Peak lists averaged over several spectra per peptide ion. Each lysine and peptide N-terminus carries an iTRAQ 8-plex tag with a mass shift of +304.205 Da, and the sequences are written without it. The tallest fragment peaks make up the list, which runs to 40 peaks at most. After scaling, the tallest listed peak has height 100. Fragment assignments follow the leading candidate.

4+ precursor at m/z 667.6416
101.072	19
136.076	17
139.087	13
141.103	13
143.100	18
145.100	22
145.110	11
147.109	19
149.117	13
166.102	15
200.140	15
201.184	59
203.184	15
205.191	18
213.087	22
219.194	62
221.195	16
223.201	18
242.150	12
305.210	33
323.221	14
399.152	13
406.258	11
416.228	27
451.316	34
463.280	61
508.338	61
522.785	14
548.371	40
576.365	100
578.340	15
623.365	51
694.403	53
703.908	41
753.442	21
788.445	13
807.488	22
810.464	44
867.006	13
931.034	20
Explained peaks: 451.316 (y(1) +K); 508.338 (y(2) +G); 623.365 (y(3) +D); 694.403 (y(4) +A); 807.488 (y(5) +I); 406.258 (b(1) +T); 463.280 (b(2) +G); 576.365 (b(3) +I); 788.445 (b(5) +PD); 703.908 (b(8)++ +ADK); 753.442 (b(9)++ +V); 810.464 (b(10)++ +N); 867.006 (b(11)++ +I); 931.034 (b(12)++ +Q); 548.371 (a(3)); 213.087 (int. PD); 242.150 (int. IQ); 399.152 (int. PDAD); 101.072 (immonium Q); 305.210 (cleaved tag)
Proposed sequence: TGIPDADKVNIQIADGK
P(correct): 0.99
Formula: C96[13C]21H199N30[15N]3O36
Source protein: Potassium binding protein Kbp (kbp, P0ADE6)
Location: 38-54
Species: Escherichia coli

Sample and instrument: Sample: Escherichia coli. Note that fragmentation was by HCD.